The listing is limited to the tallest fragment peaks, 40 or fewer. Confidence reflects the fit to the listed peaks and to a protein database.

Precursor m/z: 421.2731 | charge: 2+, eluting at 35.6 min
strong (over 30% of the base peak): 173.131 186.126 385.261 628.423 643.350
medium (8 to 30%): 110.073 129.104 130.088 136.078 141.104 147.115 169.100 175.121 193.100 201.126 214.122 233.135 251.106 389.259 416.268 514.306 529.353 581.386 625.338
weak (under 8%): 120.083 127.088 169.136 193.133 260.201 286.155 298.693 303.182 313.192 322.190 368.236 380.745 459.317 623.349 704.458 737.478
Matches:
#1 NVVIIQR - very strong
Chemical formula: C37H68N12O10
Theoretical neutral mass: 840.5181 Da
Explained intensity: 31%
Bond coverage: 5 of 6
Observed mass: 840.532 Da
Order taken from the database: N1-V2
Fragment assignments: y1 at 175.121, a2 at 186.126, b2 at 214.122, y2-NH3 at 286.155, y2 at 303.182, b3 at 313.192, y3 at 416.268, y4 at 529.353, y5 at 628.423

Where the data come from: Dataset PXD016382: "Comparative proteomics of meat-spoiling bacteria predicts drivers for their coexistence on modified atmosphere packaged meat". Recorded for this sample: material: bacterial cells; medium: meat simulation medium; time: exponential growth phase. Protein digestion was performed with trypsin. MS instrument: Q Exactive HF-X | fragmentation: HCD.